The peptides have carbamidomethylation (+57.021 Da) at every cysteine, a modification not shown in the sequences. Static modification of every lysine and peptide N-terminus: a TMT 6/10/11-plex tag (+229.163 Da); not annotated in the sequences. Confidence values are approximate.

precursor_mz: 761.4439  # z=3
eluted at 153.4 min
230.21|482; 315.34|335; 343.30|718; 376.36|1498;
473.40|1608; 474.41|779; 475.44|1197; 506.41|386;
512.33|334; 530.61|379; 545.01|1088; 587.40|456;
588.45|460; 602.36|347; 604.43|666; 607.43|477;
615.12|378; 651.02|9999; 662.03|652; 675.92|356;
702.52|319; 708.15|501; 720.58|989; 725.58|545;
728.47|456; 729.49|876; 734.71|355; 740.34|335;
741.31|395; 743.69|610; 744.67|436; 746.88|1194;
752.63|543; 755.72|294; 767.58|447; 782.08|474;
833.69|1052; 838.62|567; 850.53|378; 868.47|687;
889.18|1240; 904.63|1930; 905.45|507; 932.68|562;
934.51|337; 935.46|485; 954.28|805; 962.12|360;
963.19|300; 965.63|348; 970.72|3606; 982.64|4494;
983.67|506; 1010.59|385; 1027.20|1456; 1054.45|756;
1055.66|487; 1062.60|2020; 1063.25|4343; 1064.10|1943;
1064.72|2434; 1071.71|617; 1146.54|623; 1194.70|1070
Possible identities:
#1 LYTLIVRPDNTYEVK	near certain
PTMs: only the fixed ones | Formula: C100[13C]8H174N22[15N]2O29 | Calculated monoisotopic mass: 2281.3088 Da | Bond coverage: 13 of 14 | Observed mass: 2281.310 Da
Annotated peaks: 315.34 is a(1) | 343.30 is b(1) | 376.36 is y(1) | 475.44 is y(2) | 506.41 is b(2) | 545.01 is b(7)++ | 604.43 is y(3) | 607.43 is b(3) | 651.02 is b(9)++ | 675.92 is y(9)++ | 702.52 is b(4)-H2O | 708.15 is b(10)++ | 720.58 is b(4) | 725.58 is y(10)++ | 767.58 is y(4) | 782.08 is y(11)++ | 833.69 is b(5) | 838.62 is y(12)++ | 850.53 is y(5)-H2O | 868.47 is y(5) | 889.18 is y(13)++ | 904.63 is b(13)++ | 932.68 is b(6) | 954.28 is b(14)++ | 965.63 is y(6)-NH3 | 970.72 is y(14)++ | 982.64 is y(6) | 983.67 is y(6) isotope | 1071.71 is b(7)-NH3 | 1194.70 is y(8)

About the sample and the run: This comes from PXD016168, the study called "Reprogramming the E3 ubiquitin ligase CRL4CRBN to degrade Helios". The biological source of the sample is Homo sapiens. Sample conditions: run type: fraction series; strain: Jurkat; material: cells; health: T-cell acute lymphoblastic leukemia cell line; time: 4 hours; tmt channels: vehicle (DMSO) x3, ALV1 1 µM, ALV2 1 µM; fraction: 17. Digestion enzyme: trypsin. Which instrument and fragmentation? Orbitrap Fusion Lumos and CID. Fragment masses are of low resolution, good to about 0.5 m/z.